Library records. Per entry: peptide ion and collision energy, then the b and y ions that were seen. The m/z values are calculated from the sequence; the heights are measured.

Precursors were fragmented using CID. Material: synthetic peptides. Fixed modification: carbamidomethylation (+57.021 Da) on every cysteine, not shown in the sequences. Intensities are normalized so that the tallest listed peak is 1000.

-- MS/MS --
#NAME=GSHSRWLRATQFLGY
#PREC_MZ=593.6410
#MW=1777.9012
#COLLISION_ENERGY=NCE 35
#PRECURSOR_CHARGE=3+
Product m/z	RA	label
182.081	54	y1
185.079	1	b4++
239.103	155	y2
263.130	2	b5++
282.120	1	b3
352.187	21	y3
356.170	1	b6++
369.152	1	b4
412.712	6	b7++
478.253	3	y8++
490.762	9	b8++
499.255	26	y4
525.253	3	b5
526.281	4	b9++
576.805	23	b10++
627.314	7	y5
640.834	83	b11++
705.886	10	y11++
711.332	2	b6
714.368	307	b12++
728.361	4	y6
749.402	22	y12++
770.910	898	b13++
799.398	1000	y7
799.421	1000	b14++
817.931	8	y13++
824.416	2	b7
861.447	1	y14++
955.500	2	y8
980.517	1	b8
1068.584	1	y9
1152.602	1	b10

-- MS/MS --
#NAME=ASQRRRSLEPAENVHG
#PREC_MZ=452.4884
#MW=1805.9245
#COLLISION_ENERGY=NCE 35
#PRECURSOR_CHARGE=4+
Product m/z	RA	label
159.076	2	b2
213.098	113	y2
222.122	2	b4++
252.484	8	b6+++
278.130	3	y5++
281.495	31	b7+++
287.135	3	b3
300.172	4	b5++
312.167	13	y3
313.648	8	y6++
319.190	41	b8+++
362.175	944	y7++
362.204	944	b9+++
378.223	5	b6++
394.555	127	b10+++
403.539	8	y11+++
418.234	193	b11+++
421.739	26	b7++
426.210	41	y4
426.696	509	y8++
461.248	102	b12+++
478.281	24	b8++
483.238	5	y9++
499.262	1000	b13+++
507.606	8	y13+++
532.285	817	b14+++
542.802	89	b9++
550.292	6	y14+++
555.252	80	y5
577.971	16	b15+++
579.303	10	y15+++
591.329	23	b10++
599.337	4	b5
604.805	31	y11++
626.289	28	y6
626.847	47	b11++
682.855	10	y12++
691.368	65	b12++
723.342	166	y7
748.390	784	b13++
755.438	1	b6
852.385	1	y8
866.453	1	b15++
868.451	1	y15++
965.469	1	y9

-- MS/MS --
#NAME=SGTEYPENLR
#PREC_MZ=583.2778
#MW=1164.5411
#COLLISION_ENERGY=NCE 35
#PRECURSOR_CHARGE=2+
Product m/z	RA	label
175.119	11	y1
246.108	27	b3
288.203	33	y2
314.674	12	y5++
375.151	116	b4
396.206	9	y6++
402.246	36	y3
460.727	9	y7++
511.251	133	y8++
531.289	32	y4
538.214	318	b5
539.762	16	y9++
628.341	1000	y5
635.267	19	b6
764.310	14	b7
791.405	473	y6
878.353	22	b8
920.447	106	y7
991.437	17	b9
1021.495	4	y8

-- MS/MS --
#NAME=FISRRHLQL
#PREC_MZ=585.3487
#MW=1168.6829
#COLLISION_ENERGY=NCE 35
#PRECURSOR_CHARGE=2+
Product m/z	RA	label
252.650	7	b4++
260.160	61	y2
261.160	50	b2
330.701	14	b5++
333.706	2	y5++
348.192	13	b3
373.245	39	y3
399.230	150	b6++
411.756	27	y6++
455.772	304	b7++
504.293	81	b4
510.303	237	y4
511.815	315	y8++
519.801	1000	b8++
660.394	176	b5
666.405	97	y5
797.453	19	b6
909.538	17	y7
910.537	17	b7
1022.622	4	y8
1038.596	1	b8

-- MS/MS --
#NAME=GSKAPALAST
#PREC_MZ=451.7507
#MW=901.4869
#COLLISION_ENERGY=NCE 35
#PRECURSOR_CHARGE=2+
Product m/z	RA	label
145.061	10	b2
207.098	356	y2
273.156	55	b3
278.135	179	y3
313.187	1	b7++
344.193	172	b4
348.706	167	b8++
379.724	19	y8++
391.219	53	y4
392.222	1000	b9++
423.240	5	y9++
441.246	24	b5
462.256	12	y5
512.283	67	b6
559.309	153	y6
625.367	593	b7
630.346	119	y7
696.404	927	b8
758.441	56	y8
783.436	322	b9

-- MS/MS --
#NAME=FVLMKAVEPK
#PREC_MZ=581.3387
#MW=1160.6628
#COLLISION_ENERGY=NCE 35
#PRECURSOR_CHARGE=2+
Product m/z	RA	label
244.166	522	y2
247.144	266	b2
272.160	4	y5++
310.185	2	b5++
336.208	40	y6++
360.228	211	b3
373.208	60	y3
395.238	4	b7++
401.728	24	y7++
458.270	1000	y8++
459.760	26	b8++
472.277	75	y4
491.269	59	b4
507.804	167	y9++
508.286	167	b9++
543.314	345	y5
619.364	42	b5
671.409	379	y6
690.401	65	b6
789.469	167	b7
802.449	412	y7
915.533	666	y8
918.512	867	b8
1014.602	20	y9
1015.565	26	b9

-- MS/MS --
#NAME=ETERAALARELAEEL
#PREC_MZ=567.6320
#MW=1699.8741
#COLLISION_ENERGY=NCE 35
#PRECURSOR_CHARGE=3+
Product m/z	RA	label
231.098	2	b2
261.145	74	y2
294.143	2	b5++
386.203	5	b7++
390.187	68	y3
421.722	11	b8++
430.230	2	y7++
461.224	140	y4
465.748	6	y8++
499.773	33	b9++
516.241	1	b4
522.290	7	y9++
574.308	3	y5
587.278	1	b5
620.836	411	b11++
656.354	296	b12++
658.315	2	b6
671.378	2	y12++
703.351	11	y6
720.876	553	b13++
735.899	3	y13++
771.400	2	b7
785.397	1000	b14++
842.437	2	b8
859.452	4	y7
930.489	5	y8
1043.573	1	y9

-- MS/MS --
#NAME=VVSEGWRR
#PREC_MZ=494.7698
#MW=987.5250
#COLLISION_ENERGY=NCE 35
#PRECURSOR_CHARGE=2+
Product m/z	RA	label
175.119	476	y1
199.144	326	b2
286.176	112	b3
287.664	1000	y4++
331.220	106	y2
352.185	139	y5++
395.701	634	y6++
407.714	75	b7++
415.219	143	b4
445.236	547	y7++
472.240	809	b5
517.299	66	y3
574.321	394	y4
658.320	61	b6
703.363	85	y5
790.395	400	y6
814.421	554	b7
889.464	31	y7